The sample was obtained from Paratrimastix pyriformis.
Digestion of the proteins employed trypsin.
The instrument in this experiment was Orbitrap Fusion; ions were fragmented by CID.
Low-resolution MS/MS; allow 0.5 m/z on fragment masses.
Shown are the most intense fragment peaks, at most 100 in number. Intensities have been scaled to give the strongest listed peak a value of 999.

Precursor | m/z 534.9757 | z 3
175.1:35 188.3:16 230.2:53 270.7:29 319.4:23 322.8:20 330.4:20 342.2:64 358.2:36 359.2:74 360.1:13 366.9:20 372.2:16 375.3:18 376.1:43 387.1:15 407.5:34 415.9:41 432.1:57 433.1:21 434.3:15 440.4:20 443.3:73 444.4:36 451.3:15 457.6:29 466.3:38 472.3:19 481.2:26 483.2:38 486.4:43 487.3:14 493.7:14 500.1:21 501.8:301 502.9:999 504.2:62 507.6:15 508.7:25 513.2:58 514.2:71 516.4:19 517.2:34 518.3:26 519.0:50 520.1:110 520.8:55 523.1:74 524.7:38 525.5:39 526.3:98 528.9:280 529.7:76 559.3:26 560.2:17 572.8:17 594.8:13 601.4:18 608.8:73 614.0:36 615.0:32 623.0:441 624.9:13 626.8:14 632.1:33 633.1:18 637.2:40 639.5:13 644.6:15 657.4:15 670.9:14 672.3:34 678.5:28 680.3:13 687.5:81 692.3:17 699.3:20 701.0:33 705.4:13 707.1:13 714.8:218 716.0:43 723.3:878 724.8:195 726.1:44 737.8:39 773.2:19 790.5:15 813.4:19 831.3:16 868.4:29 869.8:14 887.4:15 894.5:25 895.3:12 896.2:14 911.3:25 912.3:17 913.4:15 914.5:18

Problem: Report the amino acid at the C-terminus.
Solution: R, that is, arginine.

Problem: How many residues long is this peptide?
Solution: Number of residues: 9.

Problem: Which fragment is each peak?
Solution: 175.1: y1, 359.2: y3, 466.3: y6²⁺, 358.2: b1, 486.4: b2, 672.3: b3, 623.0: b6²⁺, 714.8: b8²⁺, 528.9: prec-H2O³⁺, 360.1: y3 M+1, 487.3: b2 M+1

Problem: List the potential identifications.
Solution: (+229.16)-QQWTNK(+229.16)PSR 99%